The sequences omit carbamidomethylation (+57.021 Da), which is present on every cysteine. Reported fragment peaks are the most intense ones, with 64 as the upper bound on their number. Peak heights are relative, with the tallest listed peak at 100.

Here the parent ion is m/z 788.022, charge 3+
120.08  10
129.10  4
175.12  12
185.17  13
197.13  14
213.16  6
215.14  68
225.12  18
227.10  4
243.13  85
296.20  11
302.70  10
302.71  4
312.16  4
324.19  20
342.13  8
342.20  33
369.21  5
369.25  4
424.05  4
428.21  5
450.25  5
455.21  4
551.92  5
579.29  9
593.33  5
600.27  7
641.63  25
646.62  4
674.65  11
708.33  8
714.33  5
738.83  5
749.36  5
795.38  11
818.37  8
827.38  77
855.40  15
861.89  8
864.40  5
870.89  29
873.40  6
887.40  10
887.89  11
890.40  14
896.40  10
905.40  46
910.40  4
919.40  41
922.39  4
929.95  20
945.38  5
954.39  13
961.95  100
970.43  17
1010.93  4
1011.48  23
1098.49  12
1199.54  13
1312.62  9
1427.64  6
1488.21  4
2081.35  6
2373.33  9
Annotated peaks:
- y(1) +R, 175.12
- y(3) +M(ox)K, 450.25
- y(4) +E, 579.29
- y(5) +E, 708.33
- y(6) +F, 855.40
- y(6)^2+, 428.21
- y(7) +D, 970.43
- y(8) +Q, 1098.49
- y(9) +T, 1199.54
- y(9)^2+, 600.27
- y(10) +L, 1312.62
- y(11) +D, 1427.64
- y(11)^2+, 714.33
- y(13)^2+ +PE, 827.38
- y(15)^2+ +SS(ph), 954.39
- y(16)^2+ +L, 1010.93
- b(2) +EL, 243.13
- b(3) +V, 342.20
- y(13)-CH4SO^2+, 795.38
- y(13)-H2O^2+, 818.37
- y(14)-H3PO4^2+, 861.89
- y(15)-H3PO4^2+, 905.40
- y(15)-CH4SO^2+, 922.39
- y(15)-H2O^2+, 945.38
- y(16)-H3PO4^2+, 961.95
- y(17)-H3PO4^2+, 1011.48
- b(2)-H2O, 225.12
- b(3)-H2O, 324.19
- a(2), 215.14
- internal-LV-CO, 185.17
- internal-LV, 213.16
- internal-PE, 227.10
- internal-PED, 342.13
- internal-PEDL, 455.21
- imm. F, 120.08
Interpretation: ELVLSS(ph)PEDLTQDFEEM(ox)KR 80%; or ELVLS(ph)SPEDLTQDFEEM(ox)KR 15%
Taxon: Homo sapiens

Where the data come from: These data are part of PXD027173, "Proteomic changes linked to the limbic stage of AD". This one is from Homo sapiens. Sample conditions: material: brain tissue, hippocampal formation; clinical group: Alzheimer's disease (Braak stage III-IV); extract: Fe(III)-IMAC phosphopeptide enrichment. Proteins were subjected to digestion with trypsin. For these measurements the instrument was Q Exactive HF and fragmentation was done by HCD.